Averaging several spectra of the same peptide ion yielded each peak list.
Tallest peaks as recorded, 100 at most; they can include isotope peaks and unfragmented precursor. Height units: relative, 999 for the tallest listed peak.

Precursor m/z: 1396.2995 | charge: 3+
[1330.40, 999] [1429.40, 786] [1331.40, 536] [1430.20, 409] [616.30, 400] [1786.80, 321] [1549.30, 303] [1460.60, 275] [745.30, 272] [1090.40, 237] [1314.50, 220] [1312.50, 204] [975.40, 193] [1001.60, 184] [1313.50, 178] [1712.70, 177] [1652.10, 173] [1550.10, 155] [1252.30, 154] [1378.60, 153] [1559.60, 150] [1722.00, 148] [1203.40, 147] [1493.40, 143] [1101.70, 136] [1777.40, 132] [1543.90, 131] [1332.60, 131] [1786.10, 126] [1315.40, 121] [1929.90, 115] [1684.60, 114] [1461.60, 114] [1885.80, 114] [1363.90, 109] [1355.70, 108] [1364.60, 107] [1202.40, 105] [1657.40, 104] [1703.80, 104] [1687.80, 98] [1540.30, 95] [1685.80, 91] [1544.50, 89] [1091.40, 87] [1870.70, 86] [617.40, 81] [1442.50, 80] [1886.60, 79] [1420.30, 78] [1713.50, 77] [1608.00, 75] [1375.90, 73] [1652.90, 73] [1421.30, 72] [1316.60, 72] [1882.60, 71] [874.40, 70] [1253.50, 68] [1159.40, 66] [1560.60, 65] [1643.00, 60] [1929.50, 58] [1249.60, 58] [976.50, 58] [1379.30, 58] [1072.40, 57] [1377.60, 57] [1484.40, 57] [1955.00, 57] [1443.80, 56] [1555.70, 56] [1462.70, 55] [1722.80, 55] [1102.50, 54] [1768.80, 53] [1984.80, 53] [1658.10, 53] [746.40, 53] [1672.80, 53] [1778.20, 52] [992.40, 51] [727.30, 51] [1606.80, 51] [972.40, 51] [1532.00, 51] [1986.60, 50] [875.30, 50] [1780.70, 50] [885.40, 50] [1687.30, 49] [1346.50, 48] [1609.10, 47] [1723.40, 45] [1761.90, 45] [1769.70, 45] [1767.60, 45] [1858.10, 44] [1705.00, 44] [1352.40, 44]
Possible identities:
- VVMSPDGQASETQPQEGEDSLGSANLVEQLDTEEPEQSR (confidence 0.99)
Monoisotopic mass: 4185.8768 Da | Intensity explained: 68% | Residues whose order the peaks leave open: V1-M3, P5-Q8, P14-Q15, G17-E18, S20-L21, G22-A24, E28-Q29, P35-R39
Fragment ions: 1330.40 -> b13, 1429.40 -> y26 2+, 1331.40 -> b13 iso1, 616.30 -> y5, 1786.80 -> y15, 1549.30 -> b30 2+, 1460.60 -> y12, 745.30 -> y6, 1090.40 -> y9, 1314.50 -> b26 2+ or y11-NH3, 1312.50 -> b13-H2O, 975.40 -> y8, 1001.60 -> y18 2+, 1712.70 -> b33-H2O 2+, 1652.10 -> y30 2+, 1252.30 -> y23 2+, 1559.60 -> y13, 1722.00 -> b33 2+, 1203.40 -> y10, 1493.40 -> y27 2+, 1101.70 -> y20 2+, 1777.40 -> b34-H2O 2+, 1543.90 -> y28 2+, 1786.10 -> b34 2+, 1684.60 -> b16, 1461.60 -> y12 iso1, 1885.80 -> y35 2+, 1364.60 -> b27 2+, 1202.40 -> b12, 1657.40 -> b32 2+, 1540.30 -> b30-H2O 2+, 1091.40 -> y9 iso1, 1870.70 -> b18, 617.40 -> y5 iso1, 1442.50 -> y12-H2O, 874.40 -> y7, 1560.60 -> y13 iso1, 1929.50 -> y36 2+, 976.50 -> y8 iso1, 1072.40 -> y9-H2O, 1555.70 -> b15, 1768.80 -> y15-H2O, 746.40 -> y6 iso1, 1672.80 -> y14, 727.30 -> y6-H2O, 1606.80 -> b31 2+, 972.40 -> b10, 875.30 -> y7 iso1, 885.40 -> b9, 1687.30 -> y31 2+, 1769.70 -> y15-H2O iso1

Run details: The sample was obtained from Rattus norvegicus. Precursor fragmentation: CID. Expect fragment mass errors of up to 0.5 m/z.